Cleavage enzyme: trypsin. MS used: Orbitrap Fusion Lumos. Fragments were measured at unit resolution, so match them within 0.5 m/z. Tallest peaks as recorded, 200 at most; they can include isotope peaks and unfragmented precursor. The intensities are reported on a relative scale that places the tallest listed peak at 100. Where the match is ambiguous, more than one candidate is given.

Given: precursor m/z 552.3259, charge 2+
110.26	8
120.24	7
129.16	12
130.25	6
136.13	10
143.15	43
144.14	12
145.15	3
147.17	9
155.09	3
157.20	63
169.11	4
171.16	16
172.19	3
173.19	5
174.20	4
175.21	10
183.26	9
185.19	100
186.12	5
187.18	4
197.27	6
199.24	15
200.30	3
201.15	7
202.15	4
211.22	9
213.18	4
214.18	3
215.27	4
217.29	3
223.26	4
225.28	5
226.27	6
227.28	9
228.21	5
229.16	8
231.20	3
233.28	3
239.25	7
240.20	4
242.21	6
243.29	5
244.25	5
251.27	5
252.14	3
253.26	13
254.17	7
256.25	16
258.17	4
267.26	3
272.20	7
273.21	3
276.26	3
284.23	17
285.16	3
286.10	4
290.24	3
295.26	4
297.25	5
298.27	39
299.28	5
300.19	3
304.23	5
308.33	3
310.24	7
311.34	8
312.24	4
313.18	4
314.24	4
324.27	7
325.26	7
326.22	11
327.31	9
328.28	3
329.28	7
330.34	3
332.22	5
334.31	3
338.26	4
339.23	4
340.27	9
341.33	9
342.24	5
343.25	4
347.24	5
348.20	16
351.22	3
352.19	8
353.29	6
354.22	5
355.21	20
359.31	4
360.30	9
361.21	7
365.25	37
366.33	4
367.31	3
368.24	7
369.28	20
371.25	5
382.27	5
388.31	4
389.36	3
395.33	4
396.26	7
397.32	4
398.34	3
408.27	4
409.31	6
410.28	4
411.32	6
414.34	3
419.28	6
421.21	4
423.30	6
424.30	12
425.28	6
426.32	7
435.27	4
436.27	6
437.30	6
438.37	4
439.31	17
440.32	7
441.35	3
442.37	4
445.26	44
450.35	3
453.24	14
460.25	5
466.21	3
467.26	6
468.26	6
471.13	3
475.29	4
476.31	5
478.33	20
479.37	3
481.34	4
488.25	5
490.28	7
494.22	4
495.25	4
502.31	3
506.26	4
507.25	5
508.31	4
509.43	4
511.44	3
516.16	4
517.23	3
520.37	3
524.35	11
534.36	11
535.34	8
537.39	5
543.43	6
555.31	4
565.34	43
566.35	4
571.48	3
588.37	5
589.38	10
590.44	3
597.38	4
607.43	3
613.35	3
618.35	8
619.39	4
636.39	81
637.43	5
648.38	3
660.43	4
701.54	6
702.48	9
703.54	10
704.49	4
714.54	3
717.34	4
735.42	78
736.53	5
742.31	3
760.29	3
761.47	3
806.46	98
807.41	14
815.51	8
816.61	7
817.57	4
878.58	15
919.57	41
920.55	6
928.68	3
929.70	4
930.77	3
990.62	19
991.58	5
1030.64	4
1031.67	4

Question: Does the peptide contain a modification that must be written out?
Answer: Yes, it has dioxidation on W9.

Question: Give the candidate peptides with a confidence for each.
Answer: LAIAVASIW(+31.99)K
Est. probability: 0.90

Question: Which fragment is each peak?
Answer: 147.17 y1, 365.25 y2, 478.33 y3, 565.34 y4, 636.39 y5, 735.42 y6, 806.46 y7, 919.57 y8, 990.62 y9, 185.19 b2, 298.27 b3, 369.28 b4, 129.16 y1-H2O, 348.20 y2-NH3, 618.35 y5-H2O, 450.35 b5-H2O, 157.20 a2, 366.33 y2 M+1, 479.37 y3 M+1, 566.35 y4 M+1, 637.43 y5 M+1, 736.53 y6 M+1, 807.41 y7 M+1, 920.55 y8 M+1, 991.58 y9 M+1

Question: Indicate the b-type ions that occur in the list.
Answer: b2, b3 and b4.